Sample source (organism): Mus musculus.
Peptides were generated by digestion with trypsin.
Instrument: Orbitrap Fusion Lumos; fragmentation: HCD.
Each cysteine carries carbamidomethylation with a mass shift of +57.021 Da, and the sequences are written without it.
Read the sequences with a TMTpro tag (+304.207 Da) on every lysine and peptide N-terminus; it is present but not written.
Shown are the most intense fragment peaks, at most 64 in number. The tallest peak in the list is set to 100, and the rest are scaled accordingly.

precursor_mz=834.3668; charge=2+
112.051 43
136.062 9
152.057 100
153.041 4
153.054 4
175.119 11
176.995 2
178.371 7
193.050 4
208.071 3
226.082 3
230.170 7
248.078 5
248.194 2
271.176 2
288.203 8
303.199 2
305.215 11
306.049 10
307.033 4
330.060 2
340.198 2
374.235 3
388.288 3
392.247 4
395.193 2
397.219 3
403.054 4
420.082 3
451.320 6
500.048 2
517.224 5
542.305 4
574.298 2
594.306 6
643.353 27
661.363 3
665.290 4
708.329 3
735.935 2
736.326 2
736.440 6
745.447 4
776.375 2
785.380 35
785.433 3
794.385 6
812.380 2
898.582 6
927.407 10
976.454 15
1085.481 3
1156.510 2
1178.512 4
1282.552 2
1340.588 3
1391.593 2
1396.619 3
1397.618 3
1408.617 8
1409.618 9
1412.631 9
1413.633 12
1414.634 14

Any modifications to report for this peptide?
Yes: phosphorylation on S11.

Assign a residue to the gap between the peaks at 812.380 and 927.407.
The gap amounts to 115.027; the matching residue is aspartate (D) at residue mass 115.027.

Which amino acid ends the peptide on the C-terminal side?
Arginine [R].

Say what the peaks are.
p-H3PO4++ at 785.38, y7-H3PO4 at 643.35, y10-H3PO4 at 976.45, tag ion at 305.22, y1 at 175.12, b6 at 927.41, y2 at 288.20, b3 at 594.31, b1 at 392.25, y6-H3PO4 at 542.31, y12-H3PO4 at 1178.51, b8 at 1085.48, b11-H3PO4 at 1282.55, b5 at 812.38, b9 at 1156.51, y2-NH3 at 271.18

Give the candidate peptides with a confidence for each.
SSDSMDTGAGS[Phospho]IR (confident, 99%)

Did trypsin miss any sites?
No missed cleavages.

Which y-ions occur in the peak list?
y1 and y2.

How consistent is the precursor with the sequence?
The calculated m/z equals 834.3670; accordingly, the error equals -0.2 ppm.

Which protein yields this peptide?
ATPase inhibitor, mitochondrial (Atp5if1, O35143), residues 29 to 41.